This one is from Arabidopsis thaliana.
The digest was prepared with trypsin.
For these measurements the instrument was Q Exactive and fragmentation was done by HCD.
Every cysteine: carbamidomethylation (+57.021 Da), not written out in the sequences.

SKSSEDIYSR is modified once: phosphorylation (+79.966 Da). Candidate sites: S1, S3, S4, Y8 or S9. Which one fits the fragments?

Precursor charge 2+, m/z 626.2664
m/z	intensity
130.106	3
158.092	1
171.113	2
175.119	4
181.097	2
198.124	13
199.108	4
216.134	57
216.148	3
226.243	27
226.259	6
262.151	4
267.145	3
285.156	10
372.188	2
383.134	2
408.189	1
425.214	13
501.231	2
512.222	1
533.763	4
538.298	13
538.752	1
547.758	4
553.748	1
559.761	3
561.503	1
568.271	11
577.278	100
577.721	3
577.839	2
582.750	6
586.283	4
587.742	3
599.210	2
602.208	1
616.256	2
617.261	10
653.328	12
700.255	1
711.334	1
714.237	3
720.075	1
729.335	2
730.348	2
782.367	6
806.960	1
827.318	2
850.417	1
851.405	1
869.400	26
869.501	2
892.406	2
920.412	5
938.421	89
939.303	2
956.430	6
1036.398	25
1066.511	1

Fits S3, not S4: b(3) at 383.134 and y(7) at 869.400. When tested against b(2) at 216.134, y(9)++ at 582.750 and y(8) at 1036.398, the placement at S3 holds and the placement at S1 does not. Ion(s) y(3) at 425.214, y(4) at 538.298 and y(7) at 869.400: match for S3, no match for Y8. The modification sits at S3, so the peptide is SKS(ph)SEDIYSR.

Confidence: 99%
Peak annotations:
175.12  y(1)
262.15  y(2)
425.21  y(3)
538.30  y(4)
653.33  y(5)
782.37  y(6)
869.40  y(7)
1036.40  y(8)
582.75  y(9)++
216.13  b(2)
383.13  b(3)
599.21  b(5)
714.24  b(6)
827.32  b(7)
158.09  y(1)-NH3
408.19  y(3)-NH3
938.42  y(8)-H3PO4
1066.51  y(9)-H3PO4
533.76  y(9)-H3PO4++
198.12  b(2)-H2O
199.11  b(2)-NH3
285.16  b(3)-H3PO4
372.19  b(4)-H3PO4
501.23  b(5)-H3PO4
616.26  b(6)-H3PO4
729.34  b(7)-H3PO4
892.41  b(8)-H3PO4
577.28  precursor-H3PO4++
617.26  precursor-H2O++